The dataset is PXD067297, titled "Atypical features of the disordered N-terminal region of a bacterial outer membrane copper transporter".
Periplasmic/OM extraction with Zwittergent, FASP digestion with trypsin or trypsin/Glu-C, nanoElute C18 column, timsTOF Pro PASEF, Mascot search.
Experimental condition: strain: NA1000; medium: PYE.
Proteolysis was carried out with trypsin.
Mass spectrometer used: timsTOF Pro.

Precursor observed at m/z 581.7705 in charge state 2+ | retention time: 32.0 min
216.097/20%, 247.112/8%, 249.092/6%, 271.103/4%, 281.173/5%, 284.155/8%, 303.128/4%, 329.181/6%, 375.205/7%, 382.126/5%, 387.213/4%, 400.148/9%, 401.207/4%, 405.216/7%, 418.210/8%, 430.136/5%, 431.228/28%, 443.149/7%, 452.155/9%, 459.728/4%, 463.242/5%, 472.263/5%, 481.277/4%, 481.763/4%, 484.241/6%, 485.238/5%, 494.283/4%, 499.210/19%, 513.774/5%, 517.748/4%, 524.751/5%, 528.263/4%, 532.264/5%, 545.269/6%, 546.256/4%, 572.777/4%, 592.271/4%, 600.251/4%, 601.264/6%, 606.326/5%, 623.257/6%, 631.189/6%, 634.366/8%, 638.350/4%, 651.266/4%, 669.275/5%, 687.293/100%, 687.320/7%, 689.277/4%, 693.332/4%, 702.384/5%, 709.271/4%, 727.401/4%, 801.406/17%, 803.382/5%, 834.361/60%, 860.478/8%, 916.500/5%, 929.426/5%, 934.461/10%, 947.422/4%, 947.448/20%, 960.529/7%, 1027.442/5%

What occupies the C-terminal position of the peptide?
Aspartate (D).

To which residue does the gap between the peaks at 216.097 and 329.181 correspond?
Difference 113.084, in line with leucine or isoleucine (L/I) (residue mass 113.084).

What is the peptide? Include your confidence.
TNLFSTVEHD, 0.99

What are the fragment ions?
- 216.097: b(2)
- 271.103: y(2)
- 329.181: b(3)
- 400.148: y(3)
- 499.210: y(4)
- 545.269: b(5)-H2O
- 546.256: b(5)-NH3
- 687.293: y(6)
- 834.361: y(7)
- 929.426: y(8)-H2O
- 947.448: y(8)

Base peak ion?
The peak at m/z 687.293 is assigned to y(6), which represents the last 6 residues (STVEHD), charge 1+.

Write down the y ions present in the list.
y2, y3, y4, y6, y7 and y8.